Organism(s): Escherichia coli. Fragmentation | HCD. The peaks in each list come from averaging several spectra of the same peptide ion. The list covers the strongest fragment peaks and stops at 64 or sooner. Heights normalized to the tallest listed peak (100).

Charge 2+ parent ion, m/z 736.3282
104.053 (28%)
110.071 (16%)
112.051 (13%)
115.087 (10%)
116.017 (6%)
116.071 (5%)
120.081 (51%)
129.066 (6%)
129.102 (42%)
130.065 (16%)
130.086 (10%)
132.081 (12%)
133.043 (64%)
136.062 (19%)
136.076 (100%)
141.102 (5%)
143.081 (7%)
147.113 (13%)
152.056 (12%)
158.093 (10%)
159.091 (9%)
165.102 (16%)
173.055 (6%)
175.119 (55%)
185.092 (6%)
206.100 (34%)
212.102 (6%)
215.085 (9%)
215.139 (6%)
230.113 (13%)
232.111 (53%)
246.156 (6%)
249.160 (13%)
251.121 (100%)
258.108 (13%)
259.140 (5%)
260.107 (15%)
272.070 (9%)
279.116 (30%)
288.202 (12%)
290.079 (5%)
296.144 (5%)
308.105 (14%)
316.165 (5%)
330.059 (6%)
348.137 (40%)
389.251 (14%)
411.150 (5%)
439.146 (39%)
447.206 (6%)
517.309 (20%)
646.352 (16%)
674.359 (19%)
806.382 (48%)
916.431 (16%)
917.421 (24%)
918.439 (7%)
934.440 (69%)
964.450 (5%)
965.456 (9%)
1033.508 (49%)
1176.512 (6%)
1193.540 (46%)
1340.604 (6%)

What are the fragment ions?
104.053,imm. M
120.081,imm. F
133.043,imm. C(cam)
158.093,y1-NH3
175.119,y1
212.102,QT-H2O internal
215.139,TI internal
230.113,QT internal
232.111,C[Carbamidomethyl]V-CO internal
251.121,a2
258.108,EQ internal
260.107,C[Carbamidomethyl]V internal
272.070,C[Carbamidomethyl]E-H2O internal
279.116,b2
288.202,y2
290.079,C[Carbamidomethyl]E internal
308.105,FC[Carbamidomethyl] internal
389.251,y3
411.150,a3
439.146,b3
517.309,y4
646.352,y5
806.382,y6
916.431,y7-H2O
917.421,y7-NH3
918.439,y7-NH3 13C
934.440,y7
1033.508,y8
1176.512,y9-NH3
1193.540,y9
1340.604,y10

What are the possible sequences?
* MFC[Carbamidomethyl]VQC[Carbamidomethyl]EQTIR	near certain, 99%